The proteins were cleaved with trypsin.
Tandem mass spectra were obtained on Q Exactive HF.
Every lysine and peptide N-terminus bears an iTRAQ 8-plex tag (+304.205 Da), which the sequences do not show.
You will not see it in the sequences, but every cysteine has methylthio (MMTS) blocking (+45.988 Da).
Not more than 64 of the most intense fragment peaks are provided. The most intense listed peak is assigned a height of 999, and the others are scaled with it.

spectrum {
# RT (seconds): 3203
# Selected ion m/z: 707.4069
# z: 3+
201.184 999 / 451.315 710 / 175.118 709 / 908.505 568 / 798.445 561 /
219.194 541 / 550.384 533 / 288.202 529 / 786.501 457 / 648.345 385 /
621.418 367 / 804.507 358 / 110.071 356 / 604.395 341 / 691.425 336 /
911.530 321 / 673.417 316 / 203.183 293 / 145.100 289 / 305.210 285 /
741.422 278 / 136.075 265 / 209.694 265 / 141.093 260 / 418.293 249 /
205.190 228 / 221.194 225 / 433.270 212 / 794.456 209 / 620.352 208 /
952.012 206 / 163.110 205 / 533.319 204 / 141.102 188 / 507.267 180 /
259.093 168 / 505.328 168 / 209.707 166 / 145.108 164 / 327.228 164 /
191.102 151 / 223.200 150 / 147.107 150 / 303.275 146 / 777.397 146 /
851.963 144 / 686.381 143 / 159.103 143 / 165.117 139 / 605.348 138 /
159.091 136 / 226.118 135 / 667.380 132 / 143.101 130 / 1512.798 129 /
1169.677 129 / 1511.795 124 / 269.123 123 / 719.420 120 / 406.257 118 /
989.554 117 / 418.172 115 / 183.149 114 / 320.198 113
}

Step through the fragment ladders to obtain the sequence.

At charge 3+, a precursor m/z of 707.4069 gives a neutral mass of 2119.199 Da.

y series, C-terminal residue first, counted from water plus a proton (19.018):
y1 175.118: +156.100 = R
y2 288.202: +113.084 = L/I
y? 741.422: +453.220 = a gap of unknown composition
y? 798.445: +57.023 = G
y? 911.530: +113.085 = L/I
Interval from the last y ion to the full peptide (MH+): 1208.68 = a gap of unknown composition

b ions: N-terminus first, starting mass one proton (1.007):
b1 418.293: +417.286 = L/I with the terminal +304.21
b2 533.319: +115.026 = D
b3 648.345: +115.026 = D
b4 777.397: +129.052 = E

b 777.397 plus y 911.530 differs from the neutral mass plus two protons by 432.29 = K(+304.21)

From these steps alone: LDDEKLG[453.220 Da]LR. L stands for leucine or isoleucine, which have the same mass.

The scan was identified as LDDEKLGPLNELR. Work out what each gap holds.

The gap of 453.220 is PLNE, calculated 453.222.
Total: 2119.210 Da calculated, 2119.199 Da from the precursor.

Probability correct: 0.99
Identified fragments:
- 175.118: y1
- 288.202: y2
- 741.422: y6
- 798.445: y7
- 911.530: y8
- 794.456: y11 2+
- 851.963: y12 2+
- 418.293: b1
- 533.319: b2
- 648.345: b3
- 777.397: b4
- 605.348: b5 2+
- 908.505: b11-NH3 2+
- 505.328: a2
- 620.352: a3
- 305.210: intact tag